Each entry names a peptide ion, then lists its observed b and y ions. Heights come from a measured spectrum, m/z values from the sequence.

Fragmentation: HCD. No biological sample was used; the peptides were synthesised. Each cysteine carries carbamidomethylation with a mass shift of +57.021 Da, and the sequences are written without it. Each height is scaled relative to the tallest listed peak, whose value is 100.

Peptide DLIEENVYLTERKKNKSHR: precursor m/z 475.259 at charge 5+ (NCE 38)
175.119	86	y1+
200.109	2	y3++
229.118	38	b2+
312.178	9	y2+
321.178	6	y5++
342.202	11	b3+
385.225	5	y6++
394.899	2	y9+++
399.210	23	y3+
428.581	13	y10+++
466.276	35	y11+++
471.245	8	b4+
520.630	22	y12+++
527.305	20	y4+
591.844	17	y9++
600.288	4	b5+
641.348	17	y5+
642.368	100	y10++
698.910	75	y11++
769.443	8	y6+
780.442	39	y12++
829.976	8	y13++
886.998	5	y14++
897.538	7	y7+

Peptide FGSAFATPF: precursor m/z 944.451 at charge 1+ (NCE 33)
166.086	4	y1+
205.097	8	b2+
263.139	100	y2+
292.129	21	b3+
363.166	30	b4+
364.187	37	y3+
510.235	12	b5+
581.272	8	b6+
682.320	12	b7+
779.372	4	b8+

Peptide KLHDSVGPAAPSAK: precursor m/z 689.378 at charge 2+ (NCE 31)
147.113	9	y1+
218.150	11	y2+
242.186	5	b2+
305.182	6	y3+
379.245	16	b3+
402.235	75	y4+
453.246	4	b9++
473.272	12	y5+
488.764	8	b10++
494.272	15	b4+
537.291	2	b11++
544.309	1	y6+
568.788	100	y12++
580.807	2	b12++
581.304	6	b5+
616.325	4	b13++
625.330	17	y13++
641.362	15	y7+
680.373	33	b6+
698.383	40	y8+
737.394	9	b7+
797.452	10	y9+
884.484	28	y10+
905.484	8	b9+
976.521	38	b10+
999.511	30	y11+
1136.569	11	y12+
1160.606	3	b12+
1231.643	4	b13+
1249.654	4	y13+

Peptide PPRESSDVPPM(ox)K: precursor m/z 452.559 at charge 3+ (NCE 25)
147.113	7	y1+
244.631	29	y4++
294.165	1	y5++
327.664	5	b6++
385.177	100	b7++
391.201	16	y3+
434.712	51	b8++
483.238	12	b9++
488.254	80	y4+
531.764	5	b10++
587.322	16	y5+
605.282	8	b11++
629.808	90	y11++
654.321	2	b6+
702.349	4	y6+
769.348	34	b7+
868.416	25	b8+

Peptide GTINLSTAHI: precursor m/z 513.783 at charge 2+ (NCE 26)
132.102	11	y1+
159.076	17	b2+
269.161	26	y2+
272.160	6	b3+
340.198	10	y3+
378.206	3	y7++
386.203	12	b4+
434.748	16	y8++
441.246	21	y4+
499.287	13	b5+
528.278	100	y5+
641.362	51	y6+
755.405	100	y7+
868.489	24	y8+

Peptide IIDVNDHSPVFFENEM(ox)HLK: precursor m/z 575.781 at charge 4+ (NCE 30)
147.113	56	y1+
227.175	53	b2+
260.197	26	y2+
342.202	12	b3+
394.192	26	y6++
397.256	23	y3+
458.713	23	y7++
532.247	58	y8++
544.291	28	y4+
605.782	49	y9++
620.618	26	y15+++
653.640	23	y16+++
655.316	7	y10++
673.334	47	y5+
691.983	100	y17+++
703.842	30	y11++
729.677	70	y18+++
787.377	93	y6+
815.888	21	y13++
916.419	98	y7+
930.423	23	y15++
979.957	14	y16++
1037.470	14	y17++
1063.488	81	y8+
1090.553	23	b10+
1210.556	37	y9+
1406.677	9	y11+

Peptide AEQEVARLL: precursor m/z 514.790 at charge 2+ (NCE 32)
132.102	30	y1+
201.087	43	b2+
245.186	13	y2+
286.200	6	y5++
329.146	20	b3+
392.701	5	b7++
401.287	24	y3+
414.751	4	y7++
458.188	8	b4+
472.324	95	y4+
571.393	85	y5+
700.435	100	y6+
784.395	12	b7+
828.494	97	y7+
897.479	4	b8+
957.536	4	y8+

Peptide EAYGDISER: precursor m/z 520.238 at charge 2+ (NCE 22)
175.119	5	y1+
201.087	25	b2+
304.162	8	y2+
364.150	3	b3+
391.194	70	y3+
420.198	100	y7++
455.717	4	y8++
504.278	44	y4+
619.305	35	y5+
676.326	100	y6+
839.389	60	y7+
910.427	3	y8+